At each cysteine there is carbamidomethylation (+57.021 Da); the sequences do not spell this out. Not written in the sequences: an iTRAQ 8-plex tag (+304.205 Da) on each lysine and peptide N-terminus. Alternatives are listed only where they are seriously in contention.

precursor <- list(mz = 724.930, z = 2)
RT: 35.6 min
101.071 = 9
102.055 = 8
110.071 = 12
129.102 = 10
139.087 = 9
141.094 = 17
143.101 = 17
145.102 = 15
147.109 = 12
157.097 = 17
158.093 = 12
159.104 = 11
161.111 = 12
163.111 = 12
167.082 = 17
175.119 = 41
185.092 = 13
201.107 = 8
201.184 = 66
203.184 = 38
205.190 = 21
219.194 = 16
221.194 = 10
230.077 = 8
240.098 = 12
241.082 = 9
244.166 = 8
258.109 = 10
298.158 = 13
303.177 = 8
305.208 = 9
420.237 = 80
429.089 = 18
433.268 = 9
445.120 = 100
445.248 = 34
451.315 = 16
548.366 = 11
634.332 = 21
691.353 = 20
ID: DVDGLPPK
Certainty: 0.99
Could also be: n/a
Modified residues: only the fixed ones | Calculated monoisotopic mass: 1447.8496 Da | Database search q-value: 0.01 | Residues the ladder does not order: V2-D3, L5-P6
Fragment ions:
101.071 = 9 = ?
102.055 = 8 = ?
110.071 = 12 = ?
129.102 = 10 = ?
139.087 = 9 = ?
141.094 = 17 = ?
143.101 = 17 = ?
145.102 = 15 = ?
147.109 = 12 = ?
157.097 = 17 = ?
158.093 = 12 = ?
159.104 = 11 = ?
161.111 = 12 = ?
163.111 = 12 = ?
167.082 = 17 = ?
175.119 = 41 = ?
185.092 = 13 = ?
201.107 = 8 = ?
201.184 = 66 = ?
203.184 = 38 = ?
205.190 = 21 = ?
219.194 = 16 = ?
221.194 = 10 = ?
230.077 = 8 = ?
240.098 = 12 = ?
241.082 = 9 = ?
244.166 = 8 = ?
258.109 = 10 = ?
298.158 = 13 = ?
303.177 = 8 = ?
305.208 = 9 = intact tag
420.237 = 80 = b1
429.089 = 18 = ?
433.268 = 9 = ?
445.120 = 100 = ?
445.248 = 34 = ?
451.315 = 16 = y1
548.366 = 11 = y2
634.332 = 21 = b3
691.353 = 20 = b4

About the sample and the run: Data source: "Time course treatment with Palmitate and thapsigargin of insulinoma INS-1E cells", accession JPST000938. The biological source of the sample is Rattus rattus. Experimental condition: material: INS-1E insulinoma cells; strain: INS-1E. Peptides were produced with trypsin as the protease. Which instrument and fragmentation? LTQ Orbitrap Velos and HCD.